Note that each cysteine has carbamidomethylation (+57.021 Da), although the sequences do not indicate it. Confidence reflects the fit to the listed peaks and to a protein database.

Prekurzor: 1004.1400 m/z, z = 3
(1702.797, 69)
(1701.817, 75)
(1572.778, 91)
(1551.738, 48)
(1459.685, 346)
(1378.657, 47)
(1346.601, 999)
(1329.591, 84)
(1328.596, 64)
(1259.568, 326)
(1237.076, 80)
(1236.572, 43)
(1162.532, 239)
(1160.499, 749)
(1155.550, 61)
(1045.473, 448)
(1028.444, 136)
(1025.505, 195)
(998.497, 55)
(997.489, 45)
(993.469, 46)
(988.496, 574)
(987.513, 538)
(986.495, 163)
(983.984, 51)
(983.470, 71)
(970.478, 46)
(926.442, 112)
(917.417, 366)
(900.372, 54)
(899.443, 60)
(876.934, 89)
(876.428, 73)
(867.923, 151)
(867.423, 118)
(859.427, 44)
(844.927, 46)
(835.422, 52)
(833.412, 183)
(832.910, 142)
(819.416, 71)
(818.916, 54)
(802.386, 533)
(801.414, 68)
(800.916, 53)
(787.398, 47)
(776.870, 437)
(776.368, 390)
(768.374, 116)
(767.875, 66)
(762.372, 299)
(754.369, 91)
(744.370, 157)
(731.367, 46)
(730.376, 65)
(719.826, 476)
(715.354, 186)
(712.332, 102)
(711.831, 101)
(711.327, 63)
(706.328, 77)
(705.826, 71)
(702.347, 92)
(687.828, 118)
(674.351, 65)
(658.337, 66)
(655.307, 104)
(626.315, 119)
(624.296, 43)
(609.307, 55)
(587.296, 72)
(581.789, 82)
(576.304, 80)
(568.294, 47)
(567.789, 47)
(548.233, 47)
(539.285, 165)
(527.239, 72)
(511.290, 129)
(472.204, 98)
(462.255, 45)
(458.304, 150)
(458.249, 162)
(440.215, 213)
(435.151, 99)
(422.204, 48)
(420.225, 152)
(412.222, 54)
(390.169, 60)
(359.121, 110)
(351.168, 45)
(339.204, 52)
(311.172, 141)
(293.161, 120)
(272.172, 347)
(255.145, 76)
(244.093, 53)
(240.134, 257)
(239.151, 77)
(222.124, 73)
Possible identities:
- [Gln->pyro-Glu]-QKAEVYSHVHM[Oxidation]ELISVDQDSGAEWPR - very strong
Mods: cyclisation to pyroglutamate on the N-terminus and oxidation on M11
Elemental formula: C131H196N36O44S
Theoretical neutral mass: 3009.3927 Da
Share of listed intensity explained: 65%
Measured neutral mass: 3009.398 Da
Residues the ladder does not order: Q1-K2, S7-H8, P25-R26
Labelled peaks: {"b2-H2O": 222.12, "b2": 240.13, "int DQ": 244.09, "y2-NH3": 255.15, "y2": 272.17, "b3-H2O": 293.16, "b3": 311.17, "int DQD": 359.12, "int M[Oxidation]EL": 390.17, "a4": 412.22, "b4-H2O": 422.20, "b4": 440.22, "y3": 458.25, "a5": 511.29, "b5": 539.29, "b10++": 581.79, "y4": 587.30, "b11++": 655.31, "y5": 658.34, "a6": 674.35, "b6": 702.35, "y6": 715.35, "b12++": 719.83, "b13++": 776.37, "b13++ iso1": 776.87, "y7": 802.39, "b14++": 832.91, "b14++ iso1": 833.41, "b15-H2O++": 867.42, "b15-NH3++": 867.92, "b15++": 876.43, "b15++ iso1": 876.93, "y8": 917.42, "b8": 926.44, "b17++": 983.47, "b9": 1025.51, "y9-NH3": 1028.44, "y9": 1045.47, "y10": 1160.50, "y21++": 1236.57, "y21++ iso1": 1237.08, "y11": 1259.57, "y12-H2O": 1328.60, "y12-H2O iso1": 1329.59, "y12": 1346.60, "y13": 1459.69, "b13": 1551.74, "y14": 1572.78, "y15": 1701.82}

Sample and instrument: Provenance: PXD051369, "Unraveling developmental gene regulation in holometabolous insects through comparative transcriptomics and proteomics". The origin of the sample is Bombyx mori. Conditions of this sample: material: whole animal; time: egg, freshly laid (white); stage: egg. Proteins were proteolysed with trypsin. Precursors were fragmented using HCD; instrument: Orbitrap Exploris 480.